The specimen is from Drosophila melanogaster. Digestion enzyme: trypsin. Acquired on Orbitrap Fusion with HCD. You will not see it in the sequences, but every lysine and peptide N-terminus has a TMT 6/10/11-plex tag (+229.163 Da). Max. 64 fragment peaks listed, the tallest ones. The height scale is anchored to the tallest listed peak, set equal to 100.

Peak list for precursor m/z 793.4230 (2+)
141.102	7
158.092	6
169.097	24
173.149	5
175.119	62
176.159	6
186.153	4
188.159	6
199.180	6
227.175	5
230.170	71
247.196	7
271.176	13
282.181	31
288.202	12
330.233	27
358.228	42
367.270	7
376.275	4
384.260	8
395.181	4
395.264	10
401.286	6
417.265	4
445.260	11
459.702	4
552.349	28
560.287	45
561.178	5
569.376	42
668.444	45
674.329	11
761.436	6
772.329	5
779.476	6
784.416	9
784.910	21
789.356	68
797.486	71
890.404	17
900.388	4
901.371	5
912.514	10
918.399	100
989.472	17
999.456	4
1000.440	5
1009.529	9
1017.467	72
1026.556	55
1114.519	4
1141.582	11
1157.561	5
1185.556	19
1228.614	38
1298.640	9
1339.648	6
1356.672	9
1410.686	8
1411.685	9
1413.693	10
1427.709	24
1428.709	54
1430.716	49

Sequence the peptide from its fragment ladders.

Converting the precursor at m/z 793.4230 (2+) to neutral mass gives 1584.831 Da.

y series, C-terminal end first, starting from the mass of water plus a proton (19.018):
y1 175.119: +156.101 = R
y2 288.202: +113.083 = L/I
y3 401.286: +113.084 = L/I
y5 569.376: +168.090 = a gap, perhaps A + P
y6 668.444: +99.068 = V
y7 797.486: +129.042 = E
y8 912.514: +115.028 = D
y9 1026.556: +114.042 = N
y10 1141.582: +115.026 = D
y11 1228.614: +87.032 = S
From the final y ion to the full peptide (MH+): 357.22 = Q with the terminal +229.16

Series: b; read from: N-terminus; start: a proton (1.007):
b1 358.228: +357.221 = Q with the terminal +229.16
b2 445.260: +87.032 = S
b3 560.287: +115.027 = D
b4 674.329: +114.042 = N
b5 789.356: +115.027 = D
b6 918.399: +129.043 = E
b7 1017.467: +99.068 = V
b8 1114.519: +97.052 = P
b9 1185.556: +71.037 = A
b10 1298.640: +113.084 = L/I
Difference between MH+ less water and the last b ion: 269.19 = a gap, perhaps L/I + R

Peptide: QSDNDEVPALIR | calculated mass: 1584.831 Da. The steps do not tell L from I, so the letters chosen there are not shown by the ladders.

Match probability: 99%
Interpreted peaks: 175.119 [y1 +R], 288.202 [y2 +I], 401.286 [y3 +L], 569.376 [y5 +PA], 668.444 [y6 +V], 797.486 [y7 +E], 912.514 [y8 +D], 1026.556 [y9 +N], 1141.582 [y10 +D], 1228.614 [y11 +S], 358.228 [b1 +Q], 445.260 [b2 +S], 560.287 [b3 +D], 674.329 [b4 +N], 789.356 [b5 +D], 918.399 [b6 +E], 1017.467 [b7 +V], 1114.519 [b8 +P], 1185.556 [b9 +A], 1298.640 [b10 +L], 158.092 [y1-NH3], 271.176 [y2-NH3], 384.260 [y3-NH3], 552.349 [y5-NH3], 779.476 [y7-H2O], 1009.529 [y9-NH3], 772.329 [b5-NH3], 900.388 [b6-H2O], 901.371 [b6-NH3], 999.456 [b7-H2O], 1000.440 [b7-NH3], 330.233 [a1], 417.265 [a2], 890.404 [a6], 989.472 [a7], 1157.561 [a9], 784.416 [parent-H2O 2+], 784.910 [parent-NH3 2+], 141.102 [internal-PA-CO], 169.097 [internal-PA], 199.180 [internal-LI-CO], 227.175 [internal-LI], 282.181 [internal-PAL], 395.264 [internal-PALI], 230.170 [intact tag]